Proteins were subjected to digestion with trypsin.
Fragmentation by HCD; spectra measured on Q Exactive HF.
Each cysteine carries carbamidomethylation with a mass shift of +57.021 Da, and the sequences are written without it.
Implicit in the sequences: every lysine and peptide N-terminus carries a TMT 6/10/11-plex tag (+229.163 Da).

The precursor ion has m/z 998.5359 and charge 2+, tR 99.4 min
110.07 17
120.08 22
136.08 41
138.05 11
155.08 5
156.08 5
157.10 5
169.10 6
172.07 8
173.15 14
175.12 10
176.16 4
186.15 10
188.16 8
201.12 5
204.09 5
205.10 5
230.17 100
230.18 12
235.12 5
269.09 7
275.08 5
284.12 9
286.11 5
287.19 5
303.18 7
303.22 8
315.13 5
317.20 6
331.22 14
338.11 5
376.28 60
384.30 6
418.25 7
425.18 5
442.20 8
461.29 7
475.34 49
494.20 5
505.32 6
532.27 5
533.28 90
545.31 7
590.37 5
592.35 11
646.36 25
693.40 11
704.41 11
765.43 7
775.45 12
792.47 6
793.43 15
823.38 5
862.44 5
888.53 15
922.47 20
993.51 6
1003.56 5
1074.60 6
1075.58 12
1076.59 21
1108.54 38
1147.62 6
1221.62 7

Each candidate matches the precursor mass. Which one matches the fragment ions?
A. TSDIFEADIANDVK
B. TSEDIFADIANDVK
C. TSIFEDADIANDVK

Answer: A (TSDIFEADIANDVK).

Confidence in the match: 0.99
Assignments: {"imm F": 120.08, "whole tag": 230.17, "a1": 303.22, "b1": 331.22, "y1": 376.28, "b2": 418.25, "y2": 475.34, "b3": 533.28, "y3": 590.37, "b4": 646.36, "y4": 704.41, "a5": 765.43, "y5": 775.45, "b5": 793.43, "y6": 888.53, "b6": 922.47, "b7": 993.51, "y7": 1003.56, "y8": 1074.60, "b8": 1108.54, "b9": 1221.62}